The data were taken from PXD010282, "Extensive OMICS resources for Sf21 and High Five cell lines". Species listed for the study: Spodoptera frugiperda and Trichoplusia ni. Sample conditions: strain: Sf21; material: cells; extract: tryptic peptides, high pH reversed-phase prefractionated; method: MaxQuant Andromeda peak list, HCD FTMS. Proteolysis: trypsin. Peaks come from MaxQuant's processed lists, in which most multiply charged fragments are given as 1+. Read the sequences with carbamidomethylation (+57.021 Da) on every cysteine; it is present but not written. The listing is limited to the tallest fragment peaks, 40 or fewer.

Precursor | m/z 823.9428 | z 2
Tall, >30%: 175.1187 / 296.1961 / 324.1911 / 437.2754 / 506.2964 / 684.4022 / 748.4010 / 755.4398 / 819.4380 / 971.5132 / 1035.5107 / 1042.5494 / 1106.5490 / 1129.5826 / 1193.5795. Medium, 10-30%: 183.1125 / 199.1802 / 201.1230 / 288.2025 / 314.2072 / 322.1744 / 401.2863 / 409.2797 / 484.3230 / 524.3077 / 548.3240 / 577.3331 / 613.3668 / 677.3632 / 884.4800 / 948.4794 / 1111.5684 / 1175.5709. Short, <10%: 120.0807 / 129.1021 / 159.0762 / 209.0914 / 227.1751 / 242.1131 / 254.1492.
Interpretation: QVLLSASEAAEM(ox)ILR
Chance of being right: 99%
Calculated mass: 1645.8709 Da; Error: +0.1 ppm; Share of listed intensity explained: 89%; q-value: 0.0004; Observed mass: 1645.871 Da; Residues the ladder does not order: Q1-L4
Ions assigned: {"175.1187": "y1", "288.2025": "y2", "401.2863": "y3", "548.3240": "y4", "677.3632": "y5", "748.4010": "y6", "819.4380": "y7", "948.4794": "y8", "1035.5107": "y9", "1106.5490": "y10", "1193.5795": "y11", "484.3230": "y4-CH4SO", "613.3668": "y5-CH4SO", "684.4022": "y6-CH4SO", "755.4398": "y7-CH4SO", "884.4800": "y8-CH4SO", "971.5132": "y9-CH4SO", "1042.5494": "y10-CH4SO", "1129.5826": "y11-CH4SO", "1175.5709": "y11-H2O", "324.1911": "b3-NH3", "437.2754": "b4-NH3", "524.3077": "b5-NH3", "159.0762": "internal SA", "183.1125": "internal LS-H2O", "199.1802": "internal LL-CO", "201.1230": "internal LS", "227.1751": "internal LL", "296.1961": "internal LLS-H2O", "314.2072": "internal LLS"}